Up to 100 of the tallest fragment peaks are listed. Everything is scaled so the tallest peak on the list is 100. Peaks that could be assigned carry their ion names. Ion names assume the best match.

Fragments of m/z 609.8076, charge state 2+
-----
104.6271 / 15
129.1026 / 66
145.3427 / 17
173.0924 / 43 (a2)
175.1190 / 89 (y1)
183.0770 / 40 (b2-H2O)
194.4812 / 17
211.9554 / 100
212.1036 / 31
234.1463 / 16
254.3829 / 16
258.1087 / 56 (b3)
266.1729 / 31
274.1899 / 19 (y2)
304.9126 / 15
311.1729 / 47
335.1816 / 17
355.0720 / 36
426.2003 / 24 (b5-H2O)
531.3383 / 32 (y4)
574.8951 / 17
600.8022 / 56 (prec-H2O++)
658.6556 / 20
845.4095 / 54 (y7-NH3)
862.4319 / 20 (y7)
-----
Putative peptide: EAGVSEDTRVR - very strong
Calculated monoisotopic mass: 1217.6000 Da
Error: +0.5 ppm
Bond coverage: 5 of 10
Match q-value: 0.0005
Order taken from the database: E1-G3, S5-D7, T8-R9

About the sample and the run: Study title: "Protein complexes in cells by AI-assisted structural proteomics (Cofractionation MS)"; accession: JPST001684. The sample comes from Bacillus subtilis subsp. subtilis str. 168. Experimental condition: strain: 168. Cleavage enzyme: trypsin. The instrument was Q Exactive.